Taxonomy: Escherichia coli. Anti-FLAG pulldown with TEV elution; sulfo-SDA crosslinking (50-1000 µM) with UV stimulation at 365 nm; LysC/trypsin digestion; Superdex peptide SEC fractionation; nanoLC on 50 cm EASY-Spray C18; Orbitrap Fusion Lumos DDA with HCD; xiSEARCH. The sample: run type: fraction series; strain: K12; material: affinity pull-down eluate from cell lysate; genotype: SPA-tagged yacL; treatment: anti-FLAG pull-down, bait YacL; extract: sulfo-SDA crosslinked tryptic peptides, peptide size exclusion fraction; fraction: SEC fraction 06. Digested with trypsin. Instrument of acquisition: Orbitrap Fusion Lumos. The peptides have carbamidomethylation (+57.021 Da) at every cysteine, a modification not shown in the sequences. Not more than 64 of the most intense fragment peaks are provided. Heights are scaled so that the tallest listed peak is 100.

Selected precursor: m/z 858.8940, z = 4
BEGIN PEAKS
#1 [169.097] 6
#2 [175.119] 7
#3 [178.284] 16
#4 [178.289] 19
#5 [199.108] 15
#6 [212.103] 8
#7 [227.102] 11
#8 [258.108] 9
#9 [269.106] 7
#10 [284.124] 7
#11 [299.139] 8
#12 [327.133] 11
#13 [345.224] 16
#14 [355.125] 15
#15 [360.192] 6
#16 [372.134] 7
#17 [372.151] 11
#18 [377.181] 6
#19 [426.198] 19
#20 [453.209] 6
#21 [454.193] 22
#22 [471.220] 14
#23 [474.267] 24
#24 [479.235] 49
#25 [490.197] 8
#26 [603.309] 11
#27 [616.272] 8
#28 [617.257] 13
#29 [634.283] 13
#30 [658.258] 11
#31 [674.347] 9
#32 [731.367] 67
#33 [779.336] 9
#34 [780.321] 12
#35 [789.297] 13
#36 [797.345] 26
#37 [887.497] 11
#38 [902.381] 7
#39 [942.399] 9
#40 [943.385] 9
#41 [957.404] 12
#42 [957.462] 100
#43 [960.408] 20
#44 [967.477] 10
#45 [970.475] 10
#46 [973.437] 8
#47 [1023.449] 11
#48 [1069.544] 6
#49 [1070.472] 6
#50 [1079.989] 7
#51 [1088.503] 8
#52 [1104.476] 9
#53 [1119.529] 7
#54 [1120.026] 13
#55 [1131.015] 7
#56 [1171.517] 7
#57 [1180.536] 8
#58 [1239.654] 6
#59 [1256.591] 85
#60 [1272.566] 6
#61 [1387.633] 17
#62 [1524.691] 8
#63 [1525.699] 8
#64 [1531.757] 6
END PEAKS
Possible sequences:
  QENVYYYITTLNENYHMPAMPEGAEEGIR (0.99)
Calculated monoisotopic mass: 3431.5438 Da | Precursor mass error: +0.9 ppm | Matched intensity: 76% | Bonds covered: 18 of 28 | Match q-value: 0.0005 | From protein: Pyruvate dehydrogenase E1 component (aceE, P0AFG9) | Species: Escherichia coli | Neutral mass: 3431.547 Da | Stretches of unproven order: Q1-E2, T9-Y15, P18-A19, P21-E22, G27-I28
Peak assignments: 169.097 int. PA; 175.119 y1; 199.108 int. PE-CO; 227.102 int. PE; 258.108 b2; 269.106 int. HM; 284.124 int. PEG; 299.139 int. YY-CO; 327.133 int. YY; 345.224 y3; 355.125 b3-NH3; 372.151 b3; 377.181 int. NVY; 453.209 b4-H2O; 454.193 b4-NH3; 471.220 b4; 474.267 y4; 479.235 y9 2+; 490.197 int. YYY; 603.309 y5; 616.272 b5-H2O; 617.257 b5-NH3; 634.283 b5; 674.347 y6; 731.367 y7; 779.336 b6-H2O; 780.321 b6-NH3; 797.345 b6; 942.399 b7-H2O; 943.385 b7-NH3; 957.404 y17-NH3 2+; 957.462 y9; 960.408 b7; 1070.472 y19-H2O 2+; 1079.989 b17-H2O 2+; 1088.503 y10; 1180.536 y21 2+; 1256.591 y12; 1387.633 y13; 1524.691 y14; 1525.699 y14 13C